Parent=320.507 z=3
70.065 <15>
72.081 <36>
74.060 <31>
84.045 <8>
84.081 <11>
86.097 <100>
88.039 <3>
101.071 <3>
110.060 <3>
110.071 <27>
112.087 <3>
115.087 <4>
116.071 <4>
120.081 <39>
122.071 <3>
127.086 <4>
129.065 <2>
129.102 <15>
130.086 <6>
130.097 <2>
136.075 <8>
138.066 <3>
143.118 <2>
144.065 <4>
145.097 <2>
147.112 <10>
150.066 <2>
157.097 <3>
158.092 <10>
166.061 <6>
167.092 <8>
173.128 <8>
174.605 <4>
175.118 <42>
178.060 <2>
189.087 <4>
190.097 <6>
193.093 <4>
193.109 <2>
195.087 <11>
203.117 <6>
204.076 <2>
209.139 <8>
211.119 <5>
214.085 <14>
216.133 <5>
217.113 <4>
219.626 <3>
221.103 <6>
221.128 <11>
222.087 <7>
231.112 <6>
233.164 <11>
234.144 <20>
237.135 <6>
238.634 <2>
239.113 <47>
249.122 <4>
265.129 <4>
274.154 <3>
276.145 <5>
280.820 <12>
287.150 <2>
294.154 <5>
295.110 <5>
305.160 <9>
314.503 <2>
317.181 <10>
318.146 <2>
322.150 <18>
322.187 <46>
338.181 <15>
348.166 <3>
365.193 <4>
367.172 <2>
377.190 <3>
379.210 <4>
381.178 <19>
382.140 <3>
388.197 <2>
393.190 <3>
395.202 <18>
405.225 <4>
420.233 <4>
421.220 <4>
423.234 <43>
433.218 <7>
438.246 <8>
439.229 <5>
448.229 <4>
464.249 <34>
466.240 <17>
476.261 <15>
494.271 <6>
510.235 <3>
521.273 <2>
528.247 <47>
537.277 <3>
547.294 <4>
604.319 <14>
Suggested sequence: THVGAATFR, near certain, 99%
Elemental formula: C42H66N14O12; Bond coverage: 7 of 8; Neutral mass: 958.499 Da
Peak identities: 72.081 immonium V, 74.060 a1, 101.071 internal GA-CO, 110.071 immonium H, 112.087 immonium R-NH3, 120.081 immonium F, 129.065 internal GA, 129.102 internal VG-CO, 157.097 internal VG, 158.092 y1-NH3, 175.118 y1, 203.117 y3-H2O^2, 209.139 internal HV-CO, 211.119 a2, 221.103 b2-H2O, 221.128 internal TF-CO, 231.112 internal TF-H2O, 237.135 internal HV, 238.634 y4-H2O^2, 239.113 b2, 249.122 internal TF, 274.154 y5-H2O^2, 294.154 internal HVG, 305.160 y2-NH3, 314.503 p-H2O^3, 322.187 y2, 338.181 b3, 365.193 internal HVGA, 377.190 b4-H2O, 395.202 b4, 405.225 y3-H2O, 421.220 y8-NH3^2, 423.234 y3, 438.246 a5, 448.229 b5-H2O, 466.240 b5, 476.261 y4-H2O, 494.271 y4, 537.277 b6, 547.294 y5-H2O, 604.319 y6-H2O

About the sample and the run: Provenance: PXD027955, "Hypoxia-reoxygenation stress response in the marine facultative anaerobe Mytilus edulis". In terms of species, the sample is from Mytilus edulis. Protease used: trypsin. The peptides were measured on Q Exactive.